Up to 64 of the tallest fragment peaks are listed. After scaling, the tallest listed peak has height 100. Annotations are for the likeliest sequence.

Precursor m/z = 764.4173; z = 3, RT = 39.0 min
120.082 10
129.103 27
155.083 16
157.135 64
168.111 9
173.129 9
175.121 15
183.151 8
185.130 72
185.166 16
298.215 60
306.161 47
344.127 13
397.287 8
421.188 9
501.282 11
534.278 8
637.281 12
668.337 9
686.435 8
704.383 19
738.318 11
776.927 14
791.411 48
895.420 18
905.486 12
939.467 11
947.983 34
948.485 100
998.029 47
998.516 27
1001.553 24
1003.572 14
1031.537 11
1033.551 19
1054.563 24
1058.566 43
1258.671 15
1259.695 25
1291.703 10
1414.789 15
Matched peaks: 185.13 (b(2)); 157.14 (a(2)); 298.22 (b(3)); 791.41 (y(7)); 306.16 (y(2)); 1058.57 (y(10)); 947.98 (y(18)++); 1001.55 (y(9)); 1033.55 (b(10)); 704.38 (y(6)); 155.08 (internal GP); 1414.79 (y(14)); 175.12 (y(1)); 1258.67 (y(12)); 637.28 (internal PMDHGV); 939.47 (y(18)-NH3++); 501.28 (y(9)++); 421.19 (y(3)); 397.29 (b(4)); 534.28 (y(4))
Leading candidate: AIIVPMDHGVTVGPISGLIDMR - 0.99
Theoretical neutral mass: 2290.2177 Da
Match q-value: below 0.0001
Protein match: 2-amino-3,7-dideoxy-D-threo-hept-6-ulosonate synthase (C3Y92_17720, A0A4P6HNZ3)
Measured neutral mass: 2290.230 Da
Order not shown by the fragments: A1-I2, P5-H8, G9-V10, T11-V12, P14-I15, G17-L18

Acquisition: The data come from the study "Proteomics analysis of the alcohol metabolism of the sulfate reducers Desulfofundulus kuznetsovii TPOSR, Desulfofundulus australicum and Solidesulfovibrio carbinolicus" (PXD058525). Digestion was done with trypsin. How were the spectra acquired? On Orbitrap Exploris 480, using HCD.